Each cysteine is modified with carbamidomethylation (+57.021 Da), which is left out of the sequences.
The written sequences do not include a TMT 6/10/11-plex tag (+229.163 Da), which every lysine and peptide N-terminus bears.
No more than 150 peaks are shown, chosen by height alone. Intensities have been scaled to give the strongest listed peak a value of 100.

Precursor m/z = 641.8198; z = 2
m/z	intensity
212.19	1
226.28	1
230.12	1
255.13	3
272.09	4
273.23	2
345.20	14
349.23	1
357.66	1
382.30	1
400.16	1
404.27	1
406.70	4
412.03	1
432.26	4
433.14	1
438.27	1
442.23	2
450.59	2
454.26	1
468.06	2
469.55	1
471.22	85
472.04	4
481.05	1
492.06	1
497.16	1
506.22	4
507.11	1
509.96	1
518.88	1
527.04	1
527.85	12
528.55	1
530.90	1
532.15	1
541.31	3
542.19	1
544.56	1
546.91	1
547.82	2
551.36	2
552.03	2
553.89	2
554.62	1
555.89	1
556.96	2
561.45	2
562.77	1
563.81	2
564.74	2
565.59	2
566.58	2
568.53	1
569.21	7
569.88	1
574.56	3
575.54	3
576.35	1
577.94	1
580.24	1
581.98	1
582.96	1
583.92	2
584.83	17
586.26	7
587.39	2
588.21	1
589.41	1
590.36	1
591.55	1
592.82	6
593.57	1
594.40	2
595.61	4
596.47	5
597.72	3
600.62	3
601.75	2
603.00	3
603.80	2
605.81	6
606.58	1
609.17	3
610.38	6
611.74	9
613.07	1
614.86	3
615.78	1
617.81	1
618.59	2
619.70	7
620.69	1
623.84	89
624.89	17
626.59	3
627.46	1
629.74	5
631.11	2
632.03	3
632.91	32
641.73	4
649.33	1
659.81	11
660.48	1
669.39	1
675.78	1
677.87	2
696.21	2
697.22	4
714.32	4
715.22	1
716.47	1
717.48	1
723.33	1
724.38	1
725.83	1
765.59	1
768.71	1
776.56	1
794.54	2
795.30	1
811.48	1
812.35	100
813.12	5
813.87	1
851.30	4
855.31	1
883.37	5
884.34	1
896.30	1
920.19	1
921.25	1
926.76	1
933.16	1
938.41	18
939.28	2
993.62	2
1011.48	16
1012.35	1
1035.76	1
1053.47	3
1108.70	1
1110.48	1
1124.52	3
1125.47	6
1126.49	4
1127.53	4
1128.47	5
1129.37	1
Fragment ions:
* 255.13 = y2-17
* 272.09 = y2
* 345.20 = b1
* 432.26 = b2
* 433.14 = b2+i
* 471.22 = y4
* 472.04 = y4+i
* 541.31 = a3
* 586.26 = y5
* 587.39 = y5+i
* 632.91 = prec-18(2+)
* 714.32 = y6
* 715.22 = y6+i
* 812.35 = b5
* 851.30 = y7
* 883.37 = b6
* 884.34 = b6+i
* 938.41 = y8
* 939.28 = y8+i
* 1011.48 = b7
* 1012.35 = b7+i
Best match: DSHQDAQPR
Conf.: 99%
Modifications: only the fixed ones | Molecular formula: C49[13C]4H84N17[15N]O19 | Calculated monoisotopic mass: 1281.6265 Da | Share of listed intensity explained: 45% | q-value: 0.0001 | Order taken from the database: P8-R9

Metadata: Source species: Rattus norvegicus. Protease for the digest: trypsin. These are CID spectra acquired on Orbitrap Fusion Lumos. The fragment scans are low resolution (about ±0.5 m/z).